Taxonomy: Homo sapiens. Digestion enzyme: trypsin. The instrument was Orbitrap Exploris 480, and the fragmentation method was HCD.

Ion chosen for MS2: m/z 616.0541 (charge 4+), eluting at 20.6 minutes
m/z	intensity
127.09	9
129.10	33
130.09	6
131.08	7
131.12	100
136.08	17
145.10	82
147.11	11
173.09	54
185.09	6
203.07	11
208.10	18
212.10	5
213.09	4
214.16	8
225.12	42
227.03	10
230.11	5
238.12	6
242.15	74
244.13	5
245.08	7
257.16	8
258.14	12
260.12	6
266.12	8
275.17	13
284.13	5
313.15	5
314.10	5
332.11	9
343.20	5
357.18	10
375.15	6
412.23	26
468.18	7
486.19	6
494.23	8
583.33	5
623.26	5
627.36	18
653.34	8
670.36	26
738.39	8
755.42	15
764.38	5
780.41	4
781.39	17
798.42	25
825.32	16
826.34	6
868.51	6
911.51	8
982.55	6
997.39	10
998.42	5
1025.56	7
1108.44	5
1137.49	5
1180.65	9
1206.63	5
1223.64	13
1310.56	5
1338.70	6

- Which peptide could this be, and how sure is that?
  LQTASDESYKDPTNIQSK[Carbamyl]HQK, high, 90%

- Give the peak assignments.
  129.10 [y1-H2O], 130.09 [y1-NH3], 136.08 [immonium Y], 147.11 [y1], 214.16 [a2], 225.12 [b2-NH3], 242.15 [b2], 257.16 [y2-H2O], 258.14 [y2-NH3], 260.12 [int(TAS)], 275.17 [y2], 313.15 [int(PTN)], 314.10 [int(SDE-H2O)], 332.11 [int(SDE)], 343.20 [b3], 375.15 [int(TASD)], 412.23 [y3], 494.23 [int(SYKD)], 583.33 [y4], 653.34 [y5-NH3], 670.36 [y5], 780.41 [y6-H2O], 781.39 [y6-NH3], 798.42 [y6], 911.51 [y7], 1025.56 [y8], 1206.63 [y10-NH3], 1223.64 [y10], 1338.70 [y11]

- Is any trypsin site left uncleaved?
  1, on the C-terminal side of K10.

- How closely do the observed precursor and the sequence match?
  That is an error of -0.3 ppm, since the calculated m/z is 616.0543.